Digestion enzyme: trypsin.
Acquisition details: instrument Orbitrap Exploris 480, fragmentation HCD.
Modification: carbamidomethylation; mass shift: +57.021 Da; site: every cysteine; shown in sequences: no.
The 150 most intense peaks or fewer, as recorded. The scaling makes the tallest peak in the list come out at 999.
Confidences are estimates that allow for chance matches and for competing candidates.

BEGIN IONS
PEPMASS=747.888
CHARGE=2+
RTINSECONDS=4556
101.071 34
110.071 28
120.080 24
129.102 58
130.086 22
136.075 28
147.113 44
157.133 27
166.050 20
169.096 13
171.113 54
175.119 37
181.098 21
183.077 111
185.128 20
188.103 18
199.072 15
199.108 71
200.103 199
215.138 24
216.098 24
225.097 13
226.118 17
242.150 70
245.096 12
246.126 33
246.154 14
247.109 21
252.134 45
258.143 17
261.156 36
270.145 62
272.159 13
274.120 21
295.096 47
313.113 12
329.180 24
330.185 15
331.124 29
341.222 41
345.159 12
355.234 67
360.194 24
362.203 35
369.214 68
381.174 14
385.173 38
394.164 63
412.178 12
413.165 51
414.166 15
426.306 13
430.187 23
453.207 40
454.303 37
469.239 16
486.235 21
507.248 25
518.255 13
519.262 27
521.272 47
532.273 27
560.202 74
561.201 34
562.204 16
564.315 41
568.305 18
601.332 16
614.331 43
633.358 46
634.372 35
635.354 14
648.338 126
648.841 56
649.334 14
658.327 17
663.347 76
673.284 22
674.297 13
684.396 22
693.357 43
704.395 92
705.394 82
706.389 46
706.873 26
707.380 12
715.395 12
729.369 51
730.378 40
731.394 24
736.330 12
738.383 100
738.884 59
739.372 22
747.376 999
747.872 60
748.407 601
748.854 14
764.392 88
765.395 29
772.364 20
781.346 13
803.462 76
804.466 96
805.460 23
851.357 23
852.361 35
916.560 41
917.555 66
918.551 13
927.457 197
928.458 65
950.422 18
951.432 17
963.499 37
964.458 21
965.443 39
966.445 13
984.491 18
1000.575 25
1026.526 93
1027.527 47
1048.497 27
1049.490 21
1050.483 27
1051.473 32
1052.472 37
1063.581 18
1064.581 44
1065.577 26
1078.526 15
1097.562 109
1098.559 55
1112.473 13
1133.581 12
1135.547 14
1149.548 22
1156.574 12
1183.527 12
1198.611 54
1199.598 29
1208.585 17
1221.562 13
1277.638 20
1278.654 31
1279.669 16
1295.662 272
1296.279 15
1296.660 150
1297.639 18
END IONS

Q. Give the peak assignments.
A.
147.113  y1 +K
564.315  y5
693.357  y6 +E
764.392  y7 +A
927.457  y8 +Y
1026.526  y9 +V
1097.562  y10 +A
1198.611  y11 +T
1295.662  y12 +P
648.338  y12²⁺
200.103  b2 +AQ
469.239  b5 +PTA
568.305  b6 +V
1135.547  b11
129.102  y1-H2O
130.086  y1-NH3
183.077  b2-NH3
381.174  b4-NH3
739.372  parent-NH3²⁺
252.134  PTA-H2O internal
270.145  PTA internal
272.159  TAV internal
369.214  PTAV internal
532.273  PTAVY internal
101.071  imm. Q
120.080  imm. F
136.075  imm. Y
648.841  y12²⁺ 13C
765.395  y7 13C
928.458  y8 13C
1027.527  y9 13C
1098.559  y10 13C
1296.660  y12 13C

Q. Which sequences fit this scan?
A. AQPTAVYAEGFNVK, probability 0.90
Probable co-eluting peptide: QSDVM(ox)IVAGTLTNK [z=2] - b2 216.098, y2 261.156, b3 331.124, y3 362.203, y6 633.358, y7 704.395, y8 803.462, y10 1063.581